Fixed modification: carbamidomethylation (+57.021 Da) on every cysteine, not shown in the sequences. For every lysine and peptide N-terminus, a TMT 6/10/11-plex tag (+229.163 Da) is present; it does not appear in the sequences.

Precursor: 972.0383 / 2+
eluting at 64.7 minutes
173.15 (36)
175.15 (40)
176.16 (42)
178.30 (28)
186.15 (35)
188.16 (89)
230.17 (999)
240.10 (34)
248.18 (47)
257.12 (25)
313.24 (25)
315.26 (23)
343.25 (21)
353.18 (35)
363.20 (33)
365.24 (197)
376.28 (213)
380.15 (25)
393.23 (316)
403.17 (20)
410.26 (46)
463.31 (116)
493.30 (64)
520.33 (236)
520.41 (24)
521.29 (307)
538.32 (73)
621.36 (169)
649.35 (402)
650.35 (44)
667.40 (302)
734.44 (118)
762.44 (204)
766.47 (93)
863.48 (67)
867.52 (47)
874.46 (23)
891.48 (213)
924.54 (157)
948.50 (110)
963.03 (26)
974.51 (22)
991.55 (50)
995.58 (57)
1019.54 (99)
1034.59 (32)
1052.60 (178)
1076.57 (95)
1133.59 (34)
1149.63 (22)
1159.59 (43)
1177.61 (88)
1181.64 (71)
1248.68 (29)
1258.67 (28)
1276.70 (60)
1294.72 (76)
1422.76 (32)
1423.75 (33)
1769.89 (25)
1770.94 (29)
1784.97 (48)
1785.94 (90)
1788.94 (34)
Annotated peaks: whole tag 230.17; b3 649.35; b1 393.23; b2 521.29; y4 667.40; y3 520.33; b5 891.48; y1 376.28; b4 762.44; a1 365.24; y9 1052.60; a3 621.36; y7 924.54; a4 734.44; y2 463.31; b6 948.50; b7 1019.54; b8 1076.57; y5 766.47; b9 1177.61; y11 1294.72; y10 1181.64; a2 493.30; y11-H2O 1276.70; y8 995.58; y6 867.52; b9-H2O 1159.59; b11 1423.75; y9-H2O 1034.59; b10-H2O 1258.67; precursor-H2O^2+ 963.03; QQ internal 257.12; b5-NH3 874.46
Leading candidate: YQQLEGAGTVFGSK
Match confidence: 99%
Mods: only the fixed ones
Molecular formula: C82[13C]8H141N19[15N]2O26
Monoisotopic mass: 1942.0566 Da
Precursor error: +2.8 ppm
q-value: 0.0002
Precursor neutral mass: 1942.062 Da
Order not shown by the fragments: none

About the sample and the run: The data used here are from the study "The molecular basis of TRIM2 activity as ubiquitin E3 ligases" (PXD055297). Species listed for the study: Homo sapiens and Mus musculus. The sample: method: TMT isobaric labelling, high pH reversed-phase fractionation, nanoLC-MS/MS DDA; fraction: fraction 3. Digestion protease: trypsin. Fragmentation | HCD.